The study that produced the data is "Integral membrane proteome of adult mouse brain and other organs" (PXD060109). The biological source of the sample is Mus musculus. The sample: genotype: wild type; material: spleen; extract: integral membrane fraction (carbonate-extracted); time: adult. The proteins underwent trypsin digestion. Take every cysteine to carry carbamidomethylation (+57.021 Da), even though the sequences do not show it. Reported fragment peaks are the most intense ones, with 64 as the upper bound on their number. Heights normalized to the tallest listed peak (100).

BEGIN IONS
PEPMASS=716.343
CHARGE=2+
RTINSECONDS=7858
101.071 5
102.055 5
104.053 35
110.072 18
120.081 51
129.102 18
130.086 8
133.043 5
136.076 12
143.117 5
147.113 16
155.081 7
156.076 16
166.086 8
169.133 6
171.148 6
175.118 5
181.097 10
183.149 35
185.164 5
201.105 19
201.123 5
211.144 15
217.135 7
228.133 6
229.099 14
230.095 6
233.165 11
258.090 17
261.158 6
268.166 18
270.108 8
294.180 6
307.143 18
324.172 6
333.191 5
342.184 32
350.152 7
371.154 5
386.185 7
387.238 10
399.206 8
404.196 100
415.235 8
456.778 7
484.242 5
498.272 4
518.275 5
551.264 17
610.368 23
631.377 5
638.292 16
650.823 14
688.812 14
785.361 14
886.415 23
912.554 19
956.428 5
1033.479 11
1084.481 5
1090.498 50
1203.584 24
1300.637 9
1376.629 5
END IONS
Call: MPLGFTFSFPCK
Match confidence: high, 99%
Also possible: none
Mods: only the fixed ones
Formula: C68H98N14O16S2
Theoretical neutral mass: 1430.6727 Da
Matched intensity: 69%
Bonds covered: 11 of 11
Species: Mus musculus
Measured neutral mass: 1430.671 Da
Order not fixed by the main ion series: none
Labelled peaks: 404.196 = y(3), 120.081 = Imm-F, 1090.498 = y(9), 104.053 = Imm-M, 183.149 = int PL-CO, 342.184 = b(3), 1203.584 = y(10), 886.415 = y(7), 201.105 = a(2), 129.102 = y(1)-H2O, 307.143 = y(2), 268.166 = int PLG, 551.264 = y(4), 258.090 = int PC, 147.113 = y(1), 638.292 = y(5), 211.144 = int PL, 229.099 = b(2), 650.823 = y(11)²⁺, 785.361 = y(6), 1033.479 = y(8), 1300.637 = y(11), 130.086 = y(1)-NH3, 399.206 = b(4), 415.235 = int PLGF, 386.185 = y(3)-H2O, 230.095 = int PC-CO, 324.172 = b(3)-H2O, 133.043 = Imm-C(cam)